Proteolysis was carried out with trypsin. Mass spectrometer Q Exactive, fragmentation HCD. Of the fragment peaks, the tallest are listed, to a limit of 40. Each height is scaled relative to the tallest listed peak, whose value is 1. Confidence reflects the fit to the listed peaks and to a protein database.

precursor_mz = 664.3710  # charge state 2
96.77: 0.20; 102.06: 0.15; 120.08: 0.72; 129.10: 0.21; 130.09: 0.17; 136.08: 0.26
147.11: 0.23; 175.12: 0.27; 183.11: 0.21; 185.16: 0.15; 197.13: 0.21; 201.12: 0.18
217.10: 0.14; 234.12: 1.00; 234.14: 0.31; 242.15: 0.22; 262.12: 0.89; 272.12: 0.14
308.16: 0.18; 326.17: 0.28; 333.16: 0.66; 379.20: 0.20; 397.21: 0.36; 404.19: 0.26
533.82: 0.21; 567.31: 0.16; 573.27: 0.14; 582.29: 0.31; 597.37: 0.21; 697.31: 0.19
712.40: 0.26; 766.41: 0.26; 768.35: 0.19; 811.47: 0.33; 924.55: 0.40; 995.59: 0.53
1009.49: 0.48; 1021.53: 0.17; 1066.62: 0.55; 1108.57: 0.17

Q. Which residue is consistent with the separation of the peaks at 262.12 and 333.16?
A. The step is 71.04; alanine (A) has residue mass 71.04 and matches it.

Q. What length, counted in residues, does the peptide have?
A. Number of residues: 12.

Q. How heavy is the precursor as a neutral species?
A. The calculation (m/z − 1.00728) × 2 returns 1326.727 Da.

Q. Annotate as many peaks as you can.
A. 147.11 is y1, 234.14 is y2, 597.37 is y5, 712.40 is y6, 811.47 is y7, 924.55 is y8, 995.59 is y9, 1066.62 is y10, 533.82 is y10(2+), 262.12 is b2, 333.16 is b3, 404.19 is b4, 129.10 is y1-H2O, 130.09 is y1-NH3, 234.12 is a2, 183.11 is internal LS-H2O, 201.12 is internal LS, 120.08 is Imm-F

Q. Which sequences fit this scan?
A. NFAALVDHLLSK
Confidence in the match: confident, 99%

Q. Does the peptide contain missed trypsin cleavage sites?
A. Zero.

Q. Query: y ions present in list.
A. y1, y2, y5, y6, y7, y8, y9 and y10.

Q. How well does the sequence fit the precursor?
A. The theoretical m/z is 664.3721, which gives an error of -1.6 ppm.

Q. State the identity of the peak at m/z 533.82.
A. That's y10(2+) at m/z 533.82, in other words the last 10 residues (AALVDHLLSK), charge 2+.